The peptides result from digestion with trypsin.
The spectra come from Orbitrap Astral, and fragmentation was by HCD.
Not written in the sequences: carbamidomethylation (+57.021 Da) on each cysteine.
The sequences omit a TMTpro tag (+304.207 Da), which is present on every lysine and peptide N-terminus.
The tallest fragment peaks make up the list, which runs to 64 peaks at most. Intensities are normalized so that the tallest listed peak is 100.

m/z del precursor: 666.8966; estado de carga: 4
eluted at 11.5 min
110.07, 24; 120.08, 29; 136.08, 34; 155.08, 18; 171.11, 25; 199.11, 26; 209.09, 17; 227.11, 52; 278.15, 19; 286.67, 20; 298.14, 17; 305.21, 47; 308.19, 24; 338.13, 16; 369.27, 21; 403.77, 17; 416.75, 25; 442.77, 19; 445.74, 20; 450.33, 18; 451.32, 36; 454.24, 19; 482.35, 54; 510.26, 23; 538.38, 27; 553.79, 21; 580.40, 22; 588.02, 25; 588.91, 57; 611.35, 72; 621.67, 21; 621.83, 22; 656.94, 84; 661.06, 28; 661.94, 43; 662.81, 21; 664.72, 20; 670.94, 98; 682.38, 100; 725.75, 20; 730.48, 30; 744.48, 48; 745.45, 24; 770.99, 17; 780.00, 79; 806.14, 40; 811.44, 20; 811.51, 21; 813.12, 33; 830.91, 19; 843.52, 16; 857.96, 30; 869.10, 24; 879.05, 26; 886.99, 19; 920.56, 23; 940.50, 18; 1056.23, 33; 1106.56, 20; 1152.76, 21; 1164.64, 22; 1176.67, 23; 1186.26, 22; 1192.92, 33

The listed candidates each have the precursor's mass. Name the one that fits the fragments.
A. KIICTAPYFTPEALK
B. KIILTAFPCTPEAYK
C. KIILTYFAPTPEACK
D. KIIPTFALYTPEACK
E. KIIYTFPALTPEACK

Pick C, KIILTYFAPTPEACK.

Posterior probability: 99%
Explained peaks:
120.08,immonium F
136.08,immonium Y
298.14,PEA internal
305.21,cleaved tag
445.74,y5-H2O²⁺
451.32,y1
482.35,b3²⁺
553.79,y7²⁺
580.40,b5-H2O²⁺
611.35,y2
661.94,b6-H2O²⁺
670.94,b6²⁺
682.38,y3
744.48,b7²⁺
770.99,b8-H2O²⁺
780.00,b8²⁺
811.44,y4
879.05,b10²⁺
1106.56,y7